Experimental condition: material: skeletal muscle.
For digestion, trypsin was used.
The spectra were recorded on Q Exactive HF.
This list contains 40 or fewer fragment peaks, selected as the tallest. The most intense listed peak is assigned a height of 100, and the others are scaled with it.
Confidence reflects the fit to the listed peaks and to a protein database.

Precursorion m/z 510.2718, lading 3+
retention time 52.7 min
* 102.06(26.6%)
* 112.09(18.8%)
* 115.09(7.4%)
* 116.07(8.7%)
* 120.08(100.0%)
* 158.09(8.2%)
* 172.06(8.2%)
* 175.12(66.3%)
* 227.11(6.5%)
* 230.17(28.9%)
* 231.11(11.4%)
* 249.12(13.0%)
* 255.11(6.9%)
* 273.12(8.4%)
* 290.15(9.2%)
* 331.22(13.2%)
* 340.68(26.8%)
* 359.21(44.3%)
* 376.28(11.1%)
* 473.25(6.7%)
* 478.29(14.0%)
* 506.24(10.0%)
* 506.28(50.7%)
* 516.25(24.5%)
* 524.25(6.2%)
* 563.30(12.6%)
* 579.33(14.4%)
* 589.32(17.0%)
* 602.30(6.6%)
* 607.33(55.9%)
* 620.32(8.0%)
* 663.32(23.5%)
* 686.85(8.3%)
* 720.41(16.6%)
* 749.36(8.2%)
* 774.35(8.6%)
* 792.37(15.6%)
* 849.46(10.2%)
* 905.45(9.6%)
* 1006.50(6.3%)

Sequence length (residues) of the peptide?
Residues: 10.

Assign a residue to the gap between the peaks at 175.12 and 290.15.
The separation is 115.03, consistent with aspartate (D) at residue mass 115.03.

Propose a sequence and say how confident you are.
[+229.1629]-EFTLEFSRDR, 0.99

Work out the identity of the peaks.
102.06 is Imm-E, 112.09 is Imm-R-NH3, 120.08 is Imm-F, 158.09 is y1-NH3, 175.12 is y1, 230.17 is cleaved tag, 231.11 is internal-FT-H2O, 249.12 is internal-FT, 273.12 is y2-NH3, 290.15 is y2, 331.22 is a1, 340.68 is y5 2+, 359.21 is b1, 478.29 is a2, 506.24 is internal-FSRD, 506.28 is b2, 516.25 is y4-NH3, 579.33 is a3, 589.32 is b3-H2O, 607.33 is b3, 663.32 is y5-NH3, 720.41 is b4, 792.37 is y6-NH3, 849.46 is b5, 905.45 is y7-NH3, 1006.50 is y8-NH3

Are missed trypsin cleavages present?
Number missed: 1, directly after R8.